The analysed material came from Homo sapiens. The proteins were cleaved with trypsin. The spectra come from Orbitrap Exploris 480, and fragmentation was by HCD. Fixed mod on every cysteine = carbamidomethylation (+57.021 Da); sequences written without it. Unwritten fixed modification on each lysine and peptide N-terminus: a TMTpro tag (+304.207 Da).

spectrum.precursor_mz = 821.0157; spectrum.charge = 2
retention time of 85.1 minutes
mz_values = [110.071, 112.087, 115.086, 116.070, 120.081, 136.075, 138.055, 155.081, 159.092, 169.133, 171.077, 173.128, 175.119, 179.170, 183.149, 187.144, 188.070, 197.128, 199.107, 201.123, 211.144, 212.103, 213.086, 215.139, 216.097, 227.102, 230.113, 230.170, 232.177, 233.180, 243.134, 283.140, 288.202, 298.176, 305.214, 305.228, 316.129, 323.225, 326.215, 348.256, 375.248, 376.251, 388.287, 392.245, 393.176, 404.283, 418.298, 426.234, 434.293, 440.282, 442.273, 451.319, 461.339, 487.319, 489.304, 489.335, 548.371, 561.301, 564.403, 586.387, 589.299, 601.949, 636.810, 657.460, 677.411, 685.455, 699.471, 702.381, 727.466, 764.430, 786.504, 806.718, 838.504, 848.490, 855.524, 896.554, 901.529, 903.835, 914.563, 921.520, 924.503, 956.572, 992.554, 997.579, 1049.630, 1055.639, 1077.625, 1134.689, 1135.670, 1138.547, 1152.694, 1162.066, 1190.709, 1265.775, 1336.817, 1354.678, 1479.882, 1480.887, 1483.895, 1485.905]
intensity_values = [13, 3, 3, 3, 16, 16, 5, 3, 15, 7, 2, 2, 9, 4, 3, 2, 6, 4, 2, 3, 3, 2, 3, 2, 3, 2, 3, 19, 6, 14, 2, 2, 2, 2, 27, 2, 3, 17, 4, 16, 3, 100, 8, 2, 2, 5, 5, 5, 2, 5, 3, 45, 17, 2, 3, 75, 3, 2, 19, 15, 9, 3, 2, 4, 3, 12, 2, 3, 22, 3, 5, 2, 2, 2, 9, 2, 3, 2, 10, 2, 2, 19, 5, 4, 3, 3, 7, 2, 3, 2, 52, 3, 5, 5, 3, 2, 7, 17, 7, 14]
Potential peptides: {"AIPVTQYLK": "confident"}
Chemical formula: C65[13C]14H131N13[15N]4O19 | Monoisotopic mass: 1640.0158 Da | Error: +0.6 ppm | Cleavages seen: 8 of 8 | Protein match: Afamin (AFM, P43652) | Protein positions: 206-214 | Observed mass: 1640.017 Da | Order not fixed by the main ion series: none
Fragment assignments:
- immonium Y, 136.075
- int PV-CO, 169.133
- int VT-CO, 173.128
- int IP-CO, 183.149
- int PV, 197.128
- int VT, 201.123
- int IP, 211.144
- int TQ-H2O, 212.103
- int TQ, 230.113
- int PVT, 298.176
- intact tag, 305.214
- a1, 348.256
- b1, 376.251
- int TQY, 393.176
- int PVTQ, 426.234
- y1-NH3, 434.293
- y1, 451.319
- a2, 461.339
- b2, 489.335
- y2, 564.403
- b3, 586.387
- int PVTQY, 589.299
- a4, 657.460
- b4, 685.455
- int PVTQYL, 702.381
- y3, 727.466
- b5, 786.504
- y4-NH3, 838.504
- y4, 855.524
- b6-H2O, 896.554
- b6, 914.563
- y5, 956.572
- a7, 1049.630
- y6, 1055.639
- b7, 1077.625
- y7-H2O, 1134.689
- y7-NH3, 1135.670
- y7, 1152.694
- b8, 1190.709
- y8, 1265.775